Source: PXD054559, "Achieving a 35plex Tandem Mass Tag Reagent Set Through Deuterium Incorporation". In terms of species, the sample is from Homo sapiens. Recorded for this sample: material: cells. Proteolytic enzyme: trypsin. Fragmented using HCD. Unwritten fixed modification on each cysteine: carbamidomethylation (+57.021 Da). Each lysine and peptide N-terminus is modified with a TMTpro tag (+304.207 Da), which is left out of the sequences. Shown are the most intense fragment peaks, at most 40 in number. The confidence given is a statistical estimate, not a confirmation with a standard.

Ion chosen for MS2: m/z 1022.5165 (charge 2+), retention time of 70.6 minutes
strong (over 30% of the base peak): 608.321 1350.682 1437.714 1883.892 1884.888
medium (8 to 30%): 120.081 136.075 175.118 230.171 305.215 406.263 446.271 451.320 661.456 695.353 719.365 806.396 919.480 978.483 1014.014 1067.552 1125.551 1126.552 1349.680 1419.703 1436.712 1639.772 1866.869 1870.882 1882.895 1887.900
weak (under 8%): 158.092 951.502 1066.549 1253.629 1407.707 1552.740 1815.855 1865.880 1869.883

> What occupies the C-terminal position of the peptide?
Arginine (R)

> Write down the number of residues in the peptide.
16 residues.

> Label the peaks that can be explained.
120.081 (imm. F), 158.092 (y1-NH3), 175.118 (y1), 305.215 (cleaved tag), 406.263 (b1), 446.271 (y4), 608.321 (b3), 695.353 (b4), 719.365 (y7), 806.396 (y8), 919.480 (y9), 978.483 (b6), 1066.549 (y10), 1125.551 (b7), 1126.552 (b7 iso1), 1349.680 (y12), 1436.712 (y13)

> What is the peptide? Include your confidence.
TSDSPWFLSGSETLGR (99%)

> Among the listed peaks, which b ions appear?
b1, b3, b4, b6 and b7.